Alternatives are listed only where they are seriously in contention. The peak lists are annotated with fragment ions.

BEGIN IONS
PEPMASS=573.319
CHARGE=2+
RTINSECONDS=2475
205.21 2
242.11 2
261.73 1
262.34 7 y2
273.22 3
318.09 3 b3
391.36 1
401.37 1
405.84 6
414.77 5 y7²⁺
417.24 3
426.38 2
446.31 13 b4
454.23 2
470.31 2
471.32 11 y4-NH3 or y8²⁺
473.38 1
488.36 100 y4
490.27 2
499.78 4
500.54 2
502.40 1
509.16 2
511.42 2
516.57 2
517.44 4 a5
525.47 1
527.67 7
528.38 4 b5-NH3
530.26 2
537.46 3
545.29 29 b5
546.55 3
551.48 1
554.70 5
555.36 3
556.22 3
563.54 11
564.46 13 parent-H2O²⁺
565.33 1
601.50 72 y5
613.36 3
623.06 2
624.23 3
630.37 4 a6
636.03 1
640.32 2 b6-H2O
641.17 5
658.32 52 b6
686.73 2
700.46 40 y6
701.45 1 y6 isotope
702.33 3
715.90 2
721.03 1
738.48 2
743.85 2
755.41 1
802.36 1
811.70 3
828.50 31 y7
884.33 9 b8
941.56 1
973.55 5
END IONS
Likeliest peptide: FGIQVLPESR
Posterior probability: 0.99
Chemical formula: C52H84N14O15
Calculated mass: 1144.6241 Da
Explained intensity: 77%
Backbone bonds with an ion: 5 of 9
Measured neutral mass: 1144.623 Da

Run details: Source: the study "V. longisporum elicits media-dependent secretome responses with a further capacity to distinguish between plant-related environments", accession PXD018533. Species sampled: Verticillium longisporum. Sample details: strain: Vl43; material: culture supernatant (exoproteome); medium: simulated xylem medium; time: 4 days in test medium after 4 days pre-culture. The protease here was trypsin. MS2 spectra: CID, acquired on LTQ Orbitrap Velos. Expect fragment mass errors of up to 0.5 m/z.